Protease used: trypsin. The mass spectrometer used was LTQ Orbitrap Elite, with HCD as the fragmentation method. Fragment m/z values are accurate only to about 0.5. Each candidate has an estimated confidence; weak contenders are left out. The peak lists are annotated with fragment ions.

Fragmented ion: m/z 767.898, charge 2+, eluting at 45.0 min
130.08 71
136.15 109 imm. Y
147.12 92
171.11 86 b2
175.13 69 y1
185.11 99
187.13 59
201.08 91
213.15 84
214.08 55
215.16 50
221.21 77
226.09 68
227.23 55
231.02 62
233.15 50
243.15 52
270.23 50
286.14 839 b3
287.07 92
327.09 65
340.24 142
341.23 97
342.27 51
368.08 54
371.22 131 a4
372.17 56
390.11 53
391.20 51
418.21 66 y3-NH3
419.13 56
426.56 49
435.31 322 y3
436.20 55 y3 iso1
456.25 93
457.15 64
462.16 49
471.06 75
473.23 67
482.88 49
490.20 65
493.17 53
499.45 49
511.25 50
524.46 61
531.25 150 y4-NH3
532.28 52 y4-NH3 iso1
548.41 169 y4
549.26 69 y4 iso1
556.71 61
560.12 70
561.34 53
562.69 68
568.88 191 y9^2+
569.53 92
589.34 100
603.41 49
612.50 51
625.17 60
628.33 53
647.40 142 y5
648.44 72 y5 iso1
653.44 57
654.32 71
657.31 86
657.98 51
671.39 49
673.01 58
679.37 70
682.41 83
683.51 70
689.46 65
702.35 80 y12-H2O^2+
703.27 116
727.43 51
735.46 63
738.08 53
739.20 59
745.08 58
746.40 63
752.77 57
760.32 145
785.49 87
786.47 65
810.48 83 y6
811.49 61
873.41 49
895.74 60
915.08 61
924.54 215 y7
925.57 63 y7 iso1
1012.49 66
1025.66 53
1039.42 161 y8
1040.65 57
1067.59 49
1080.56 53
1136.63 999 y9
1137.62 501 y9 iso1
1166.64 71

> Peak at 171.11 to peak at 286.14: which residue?
A gap of 115.03 fits aspartate (D), residue mass 115.03.

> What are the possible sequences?
LGDLPDNYVLPYR (confidence 0.99)

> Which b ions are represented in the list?
b2 and b3.

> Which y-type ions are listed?
y1, y3, y4, y5, y6, y7, y8 and y9.